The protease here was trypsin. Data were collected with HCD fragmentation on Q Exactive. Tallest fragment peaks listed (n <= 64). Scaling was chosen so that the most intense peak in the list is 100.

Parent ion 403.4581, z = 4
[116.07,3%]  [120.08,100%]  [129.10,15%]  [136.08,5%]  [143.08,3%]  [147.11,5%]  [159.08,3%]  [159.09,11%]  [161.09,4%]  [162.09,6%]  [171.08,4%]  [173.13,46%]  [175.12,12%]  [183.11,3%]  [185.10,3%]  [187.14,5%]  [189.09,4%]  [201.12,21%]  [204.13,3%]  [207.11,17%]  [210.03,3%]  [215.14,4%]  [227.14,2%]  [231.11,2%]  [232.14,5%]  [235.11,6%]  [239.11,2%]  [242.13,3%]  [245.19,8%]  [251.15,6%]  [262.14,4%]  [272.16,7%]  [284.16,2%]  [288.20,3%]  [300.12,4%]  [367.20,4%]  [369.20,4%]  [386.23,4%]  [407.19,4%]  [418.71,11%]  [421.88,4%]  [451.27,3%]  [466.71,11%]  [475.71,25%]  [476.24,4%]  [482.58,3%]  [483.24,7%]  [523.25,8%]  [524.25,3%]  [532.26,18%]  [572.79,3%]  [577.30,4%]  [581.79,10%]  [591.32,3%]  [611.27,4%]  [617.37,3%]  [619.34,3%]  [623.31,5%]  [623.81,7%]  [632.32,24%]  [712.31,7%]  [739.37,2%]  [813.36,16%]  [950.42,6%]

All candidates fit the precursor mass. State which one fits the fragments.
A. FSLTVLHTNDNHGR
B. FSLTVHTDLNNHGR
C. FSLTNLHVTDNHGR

A, sequence FSLTVLHTNDNHGR. Matched b and y fragment ions: 16 for A, 11 for B and 10 for C.

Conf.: 0.99
Peak annotations: 120.08 [immonium F], 173.13 [internal SL-CO], 175.12 [y1], 183.11 [internal SL-H2O], 185.10 [y3++], 187.14 [internal LT-CO], 201.12 [internal SL], 207.11 [a2], 215.14 [internal LT], 232.14 [y2], 235.11 [b2], 239.11 [internal HT], 242.13 [y4++], 251.15 [internal LH], 369.20 [y3], 407.19 [y7++], 421.88 [y11+++], 451.27 [internal TVLH], 466.71 [y8-H2O++], 475.71 [y8++], 483.24 [y4], 523.25 [y9-H2O++], 532.26 [y9++], 572.79 [y10-H2O++], 581.79 [y10++], 623.31 [y11-H2O++], 623.81 [y11-NH3++], 632.32 [y11++], 712.31 [y6], 813.36 [y7], 950.42 [y8]